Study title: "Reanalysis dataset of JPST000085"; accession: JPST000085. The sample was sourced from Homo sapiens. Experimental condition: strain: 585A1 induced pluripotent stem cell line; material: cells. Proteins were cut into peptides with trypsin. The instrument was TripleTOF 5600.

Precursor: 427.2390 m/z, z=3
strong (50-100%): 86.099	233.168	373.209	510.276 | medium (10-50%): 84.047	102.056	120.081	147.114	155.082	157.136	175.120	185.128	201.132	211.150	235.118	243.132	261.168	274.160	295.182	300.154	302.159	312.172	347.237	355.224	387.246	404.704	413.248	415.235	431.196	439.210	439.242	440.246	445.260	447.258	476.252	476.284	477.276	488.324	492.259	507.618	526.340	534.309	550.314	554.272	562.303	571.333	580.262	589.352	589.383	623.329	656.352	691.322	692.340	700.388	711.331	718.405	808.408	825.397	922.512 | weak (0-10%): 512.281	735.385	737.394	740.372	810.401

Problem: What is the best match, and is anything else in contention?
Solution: LFPGFEIETVK (0.90)

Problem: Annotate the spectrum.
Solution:
86.10,imm. L/I
102.06,imm. E
120.08,imm. F
147.11,y1
233.17,a2
295.18,y5++
415.24,b4
431.20,internal-PGFE
510.28,y9++
534.31,a5
562.30,b5
589.35,y5
700.39,y6-H2O
718.41,y6

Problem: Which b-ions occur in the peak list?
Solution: b4 and b5.

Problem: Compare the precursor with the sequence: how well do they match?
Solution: Theoretical m/z 427.2359; mass error +7.2 ppm.

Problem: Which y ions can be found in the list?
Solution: y1, y5, y6 and y9.